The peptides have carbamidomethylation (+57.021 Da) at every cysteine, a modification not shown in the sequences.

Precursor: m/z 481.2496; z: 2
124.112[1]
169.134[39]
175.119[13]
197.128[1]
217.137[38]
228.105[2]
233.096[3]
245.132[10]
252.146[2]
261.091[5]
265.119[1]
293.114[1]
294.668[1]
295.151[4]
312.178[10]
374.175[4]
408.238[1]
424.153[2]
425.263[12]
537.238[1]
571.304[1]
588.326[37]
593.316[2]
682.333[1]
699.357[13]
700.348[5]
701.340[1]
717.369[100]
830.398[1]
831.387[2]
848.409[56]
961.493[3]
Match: LMEYIHR
Conf.: 99%
PTMs: none
Chemical formula: C43H68N12O11S
Theoretical neutral mass: 960.4851 Da
Error: -0.5 ppm
Share of listed intensity explained: 87%
Cleavages seen: 6 of 6
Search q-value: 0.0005
Neutral mass: 960.485 Da
Specificity: one end was not made by the enzyme
Identified fragments:
124.112[1] = none
169.134[39] = none
175.119[13] = y1+
197.128[1] = none
217.137[38] = a2+
228.105[2] = none
233.096[3] = internal-ME-CO
245.132[10] = b2+
252.146[2] = none
261.091[5] = internal-ME
265.119[1] = internal-EY-CO
293.114[1] = internal-EY
294.668[1] = y4++
295.151[4] = y2-NH3+
312.178[10] = y2+
374.175[4] = b3+
408.238[1] = y3-NH3+
424.153[2] = internal-MEY
425.263[12] = y3+
537.238[1] = b4+
571.304[1] = y4-NH3+
588.326[37] = y4+
593.316[2] = none
682.333[1] = none
699.357[13] = y5-H2O+
700.348[5] = y5-NH3+
701.340[1] = none
717.369[100] = y5+
830.398[1] = y6-H2O+
831.387[2] = y6-NH3+
848.409[56] = y6+
961.493[3] = parent+

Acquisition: Species in the dataset: Spodoptera frugiperda and Trichoplusia ni. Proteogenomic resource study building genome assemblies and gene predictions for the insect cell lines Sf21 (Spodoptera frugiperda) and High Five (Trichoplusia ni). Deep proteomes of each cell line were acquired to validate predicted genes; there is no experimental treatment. Recorded for this sample: strain: High Five; material: cells; extract: tryptic peptides, high pH reversed-phase prefractionated; method: MaxQuant Andromeda peak list, HCD FTMS. The digestion used trypsin. Fragment peaks have been charge-reduced to 1+ wherever their charge could be determined.